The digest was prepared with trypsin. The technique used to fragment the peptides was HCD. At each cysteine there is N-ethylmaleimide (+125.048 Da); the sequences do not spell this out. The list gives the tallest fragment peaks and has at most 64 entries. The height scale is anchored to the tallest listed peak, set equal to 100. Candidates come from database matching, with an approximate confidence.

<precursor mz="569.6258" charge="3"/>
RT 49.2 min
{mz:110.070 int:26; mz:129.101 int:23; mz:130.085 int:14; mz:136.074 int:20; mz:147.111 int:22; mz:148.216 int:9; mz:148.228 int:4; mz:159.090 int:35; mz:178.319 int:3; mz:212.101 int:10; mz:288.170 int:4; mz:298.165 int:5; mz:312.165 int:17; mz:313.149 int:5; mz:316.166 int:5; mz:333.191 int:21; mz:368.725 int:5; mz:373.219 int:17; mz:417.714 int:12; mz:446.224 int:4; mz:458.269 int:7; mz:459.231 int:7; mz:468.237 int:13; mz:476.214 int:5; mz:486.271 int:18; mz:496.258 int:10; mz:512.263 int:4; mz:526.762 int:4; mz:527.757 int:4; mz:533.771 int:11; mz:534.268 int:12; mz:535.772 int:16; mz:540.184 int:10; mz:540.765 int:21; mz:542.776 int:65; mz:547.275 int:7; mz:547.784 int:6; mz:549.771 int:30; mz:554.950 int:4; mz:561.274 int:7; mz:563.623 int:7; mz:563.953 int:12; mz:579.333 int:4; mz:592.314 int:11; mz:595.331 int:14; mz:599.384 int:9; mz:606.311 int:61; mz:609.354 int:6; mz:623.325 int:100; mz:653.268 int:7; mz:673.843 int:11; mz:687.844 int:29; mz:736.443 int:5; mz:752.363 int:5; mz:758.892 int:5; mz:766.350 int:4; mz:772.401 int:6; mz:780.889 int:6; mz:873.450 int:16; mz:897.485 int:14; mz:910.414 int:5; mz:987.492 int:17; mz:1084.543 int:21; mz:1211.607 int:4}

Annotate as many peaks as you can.
147.111 (y1) | 333.191 (y2) | 496.258 (y3) | 772.401 (y5) | 873.450 (y6) | 987.492 (y7) | 1084.543 (y8) | 542.776 (y8(2+)) | 486.271 (b4) | 623.325 (b5) | 312.165 (b5(2+)) | 417.714 (b7(2+)) | 468.237 (b8(2+)) | 549.771 (b9(2+)) | 1211.607 (b10) | 606.311 (b10(2+)) | 687.844 (b11(2+)) | 780.889 (b12(2+)) | 129.101 (y1-18) | 130.085 (y1-17) | 316.166 (y2-17) | 592.314 (y4-17) | 533.771 (y8-18(2+)) | 534.268 (y8-17(2+)) | 459.231 (b8-18(2+)) | 540.765 (b9-18(2+)) | 458.269 (a4) | 595.331 (a5) | 563.623 (precursor-18(3+)) | 563.953 (precursor-17(3+)) | 212.101 (int(PN)) | 313.149 (int(PNT)) | 476.214 (int(PNTY)) | 752.363 (int(PNTYLY)) | 110.070 (imm H) | 136.074 (imm Y) | 159.090 (imm W)

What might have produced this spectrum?
* RDTIHPNTYLYWK 0.99